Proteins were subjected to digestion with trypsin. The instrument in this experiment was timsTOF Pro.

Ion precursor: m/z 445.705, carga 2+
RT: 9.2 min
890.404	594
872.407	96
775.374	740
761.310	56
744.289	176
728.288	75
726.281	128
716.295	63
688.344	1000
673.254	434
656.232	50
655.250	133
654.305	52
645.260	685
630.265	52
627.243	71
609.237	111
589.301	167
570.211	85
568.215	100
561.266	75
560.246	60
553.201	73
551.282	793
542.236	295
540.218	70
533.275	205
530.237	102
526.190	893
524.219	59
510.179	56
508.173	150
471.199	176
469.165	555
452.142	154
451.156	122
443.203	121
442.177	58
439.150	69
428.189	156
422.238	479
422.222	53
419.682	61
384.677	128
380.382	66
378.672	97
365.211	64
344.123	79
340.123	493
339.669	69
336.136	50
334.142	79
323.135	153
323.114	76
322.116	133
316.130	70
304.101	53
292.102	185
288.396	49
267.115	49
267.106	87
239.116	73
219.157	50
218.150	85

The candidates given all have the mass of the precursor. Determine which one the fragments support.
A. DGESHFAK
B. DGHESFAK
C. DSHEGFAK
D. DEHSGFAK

Option C. Matching b and y ions: 6 for A, 6 for B, 10 for C and 7 for D.

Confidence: 99%
Peak labels:
y6+	688.344
b5+	526.190
y5+	551.282
y7+	775.374
a6+	645.260
precursor+	890.404
b4+	469.165
b3+	340.123
y4+	422.238
b6+	673.254
y5-H2O+	533.275
int. HEGF	471.199
b7+	744.289
b5-H2O+	508.173
b6-H2O+	655.250
b3-H2O+	322.116
b7-H2O+	726.281
b4-H2O+	451.156
int. HE	267.106
y2+	218.150
int. EGF	334.142
int. EGF-H2O	316.130
a7+	716.295